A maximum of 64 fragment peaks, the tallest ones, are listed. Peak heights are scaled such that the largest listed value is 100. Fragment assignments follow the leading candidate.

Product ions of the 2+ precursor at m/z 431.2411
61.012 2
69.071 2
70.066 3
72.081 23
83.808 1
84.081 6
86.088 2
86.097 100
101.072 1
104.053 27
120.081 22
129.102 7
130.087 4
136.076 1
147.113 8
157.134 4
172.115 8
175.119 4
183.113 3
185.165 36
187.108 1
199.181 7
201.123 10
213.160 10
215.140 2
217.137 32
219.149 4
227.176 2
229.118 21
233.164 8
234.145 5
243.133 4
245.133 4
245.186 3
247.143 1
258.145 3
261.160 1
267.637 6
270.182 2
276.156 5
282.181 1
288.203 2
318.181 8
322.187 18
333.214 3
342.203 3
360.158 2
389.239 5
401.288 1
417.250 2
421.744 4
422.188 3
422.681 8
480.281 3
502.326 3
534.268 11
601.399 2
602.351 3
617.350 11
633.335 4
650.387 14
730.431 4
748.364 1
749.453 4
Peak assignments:
y1: 147.113
y2: 276.156
y3: 389.239
y4: 502.326
y5: 617.350
y6: 730.431
b2: 245.133
b3: 360.158
y1-H2O: 129.102
y1-NH3: 130.087
y2-H2O: 258.145
a2: 217.137
internal IL-CO: 199.181
internal LD-CO: 201.123
internal LE-CO: 215.140
internal IL: 227.176
internal LD: 229.118
internal LE: 243.133
internal LDI: 342.203
K-NH3 immonium: 84.081
L/I immonium: 86.097
M immonium: 104.053
Proposed peptide: MLDILEK
Probability correct: 85%
Alternative assignments: IMDILEK (5%)
Modified residues: none
Formula: C38H68N8O12S
Monoisotopic mass: 860.4677 Da
Backbone bonds with an ion: 6 of 6
Protein: Sepiapterin reductase (PSYICH_LOCUS8808, A0A9P0D1P7)
Position in protein: 242-248
Stretches of unproven order: none

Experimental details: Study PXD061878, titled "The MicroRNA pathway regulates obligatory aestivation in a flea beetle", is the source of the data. The sample was prepared from Psylliodes chrysocephalus. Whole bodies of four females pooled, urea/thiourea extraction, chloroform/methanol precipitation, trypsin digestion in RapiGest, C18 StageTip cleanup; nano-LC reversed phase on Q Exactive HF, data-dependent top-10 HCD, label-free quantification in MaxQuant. Enzyme used for proteolysis: trypsin. Ions fragmented via HCD.